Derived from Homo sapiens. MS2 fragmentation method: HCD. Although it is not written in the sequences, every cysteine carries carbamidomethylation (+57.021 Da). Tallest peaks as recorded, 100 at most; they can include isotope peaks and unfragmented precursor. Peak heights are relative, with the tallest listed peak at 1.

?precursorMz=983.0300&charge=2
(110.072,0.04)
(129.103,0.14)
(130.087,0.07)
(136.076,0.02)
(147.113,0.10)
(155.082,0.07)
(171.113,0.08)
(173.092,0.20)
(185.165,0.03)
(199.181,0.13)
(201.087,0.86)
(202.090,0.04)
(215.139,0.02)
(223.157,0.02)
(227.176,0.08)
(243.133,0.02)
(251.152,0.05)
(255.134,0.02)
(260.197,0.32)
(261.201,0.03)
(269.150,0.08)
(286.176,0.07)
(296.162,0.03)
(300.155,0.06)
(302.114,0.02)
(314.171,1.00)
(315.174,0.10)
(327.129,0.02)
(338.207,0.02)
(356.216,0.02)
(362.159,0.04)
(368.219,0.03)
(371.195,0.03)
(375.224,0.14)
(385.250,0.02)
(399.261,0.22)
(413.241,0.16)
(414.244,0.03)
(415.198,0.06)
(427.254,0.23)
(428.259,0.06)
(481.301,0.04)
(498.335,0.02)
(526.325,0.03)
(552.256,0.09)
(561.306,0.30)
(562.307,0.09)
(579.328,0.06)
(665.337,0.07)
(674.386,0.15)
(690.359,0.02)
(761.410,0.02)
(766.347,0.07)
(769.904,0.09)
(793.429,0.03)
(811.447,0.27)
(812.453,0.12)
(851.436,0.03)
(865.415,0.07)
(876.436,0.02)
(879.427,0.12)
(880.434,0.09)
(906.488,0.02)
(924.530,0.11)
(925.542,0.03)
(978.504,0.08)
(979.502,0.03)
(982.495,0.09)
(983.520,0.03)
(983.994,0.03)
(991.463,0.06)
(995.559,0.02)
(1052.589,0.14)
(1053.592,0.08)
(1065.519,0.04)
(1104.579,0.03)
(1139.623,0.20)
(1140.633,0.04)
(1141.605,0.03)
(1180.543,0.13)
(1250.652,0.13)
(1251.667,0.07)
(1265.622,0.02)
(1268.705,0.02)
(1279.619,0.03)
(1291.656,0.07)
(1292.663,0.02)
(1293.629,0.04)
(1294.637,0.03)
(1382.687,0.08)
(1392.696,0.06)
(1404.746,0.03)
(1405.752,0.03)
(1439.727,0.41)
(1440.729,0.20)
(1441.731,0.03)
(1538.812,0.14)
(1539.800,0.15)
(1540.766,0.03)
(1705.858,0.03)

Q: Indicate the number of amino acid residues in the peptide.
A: 18 residues in total.

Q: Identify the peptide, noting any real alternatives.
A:
1) AELIVGDQSGAIHIWDLK (near certain, 99%)

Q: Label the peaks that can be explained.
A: 110.07 (imm H) | 129.10 (y1-H2O) | 130.09 (y1-NH3) | 147.11 (y1) | 173.09 (a2) | 199.18 (internal LI-CO) | 201.09 (b2) | 202.09 (b2 M+1) | 215.14 (internal EL-CO) | 223.16 (internal IH-CO) | 227.18 (internal LI) | 243.13 (internal EL) | 251.15 (internal IH) | 260.20 (y2) | 261.20 (y2 M+1) | 286.18 (a3) | 296.16 (b3-H2O) | 302.11 (internal WD) | 314.17 (b3) | 315.17 (b3 M+1) | 338.21 (internal ELI-H2O) | 356.22 (internal ELI) | 375.22 (y3) | 399.26 (a4) | 415.20 (internal IWD) | 427.25 (b4) | 428.26 (b4 M+1) | 526.33 (b5) | 552.26 (internal HIWD) | 561.31 (y4) | 562.31 (y4 M+1) | 674.39 (y5) | 769.90 (y14++) | 793.43 (y6-H2O) | 811.45 (y6) | 812.45 (y6 M+1) | 924.53 (y7) | 925.54 (y7 M+1) | 995.56 (y8) | 1052.59 (y9) | 1053.59 (y9 M+1) | 1139.62 (y10) | 1140.63 (y10 M+1) | 1250.65 (y11-NH3) | 1291.66 (b13) | 1292.66 (b13 M+1) | 1404.75 (b14) | 1405.75 (b14 M+1) | 1439.73 (y13) | 1440.73 (y13 M+1) | 1441.73 (y13 M+2) | 1538.81 (y14) | 1705.86 (b16)

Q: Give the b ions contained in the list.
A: b2, b3, b4, b5, b13, b14 and b16.

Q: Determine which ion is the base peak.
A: The ion b3 accounts for m/z 314.171: the first 3 residues (AEL), charge 1+.

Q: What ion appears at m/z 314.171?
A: At m/z 314.171 the ion is b3, which denotes the first 3 residues (AEL), charge 1+.